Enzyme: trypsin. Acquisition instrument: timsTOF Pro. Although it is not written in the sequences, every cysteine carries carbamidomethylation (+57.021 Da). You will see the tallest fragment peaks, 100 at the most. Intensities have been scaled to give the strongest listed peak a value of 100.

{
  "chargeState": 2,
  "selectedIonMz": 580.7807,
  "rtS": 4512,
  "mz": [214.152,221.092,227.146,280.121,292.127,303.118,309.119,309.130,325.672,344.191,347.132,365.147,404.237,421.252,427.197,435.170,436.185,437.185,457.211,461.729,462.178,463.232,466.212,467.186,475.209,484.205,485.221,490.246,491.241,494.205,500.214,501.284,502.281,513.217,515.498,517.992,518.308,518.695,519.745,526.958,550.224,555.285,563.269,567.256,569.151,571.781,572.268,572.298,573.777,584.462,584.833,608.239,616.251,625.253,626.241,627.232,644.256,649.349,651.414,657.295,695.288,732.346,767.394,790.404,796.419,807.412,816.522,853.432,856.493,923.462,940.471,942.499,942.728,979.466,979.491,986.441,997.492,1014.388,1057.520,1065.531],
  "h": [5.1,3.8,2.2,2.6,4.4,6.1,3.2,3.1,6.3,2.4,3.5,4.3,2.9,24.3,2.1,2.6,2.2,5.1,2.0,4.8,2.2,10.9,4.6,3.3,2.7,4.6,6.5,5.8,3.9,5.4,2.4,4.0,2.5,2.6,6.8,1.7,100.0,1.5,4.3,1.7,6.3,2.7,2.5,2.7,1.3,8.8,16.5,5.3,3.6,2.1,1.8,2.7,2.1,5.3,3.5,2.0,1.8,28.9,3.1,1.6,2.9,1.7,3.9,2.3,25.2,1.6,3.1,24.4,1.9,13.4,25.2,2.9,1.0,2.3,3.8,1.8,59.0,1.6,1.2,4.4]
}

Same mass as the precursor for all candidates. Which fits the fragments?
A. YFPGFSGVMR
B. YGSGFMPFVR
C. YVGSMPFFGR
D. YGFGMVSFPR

Best fit: B
The counts of b and y ions that match are 2 for A, 10 for B, 2 for C and 4 for D.

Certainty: 0.99
Peak labels: 421.252 y3, 518.308 y4, 649.349 y5, 796.419 y6, 853.432 y7, 940.471 y8, 997.492 y9, 221.092 b2, 365.147 b4, 986.441 b9, 501.284 y4-NH3, 461.729 y8-H2O 2+, 979.491 y9-H2O, 490.246 y9-H2O 2+, 347.132 b4-H2O, 494.205 b5-H2O, 571.781 parent-H2O 2+, 572.268 parent-NH3 2+, 292.127 internal-SGF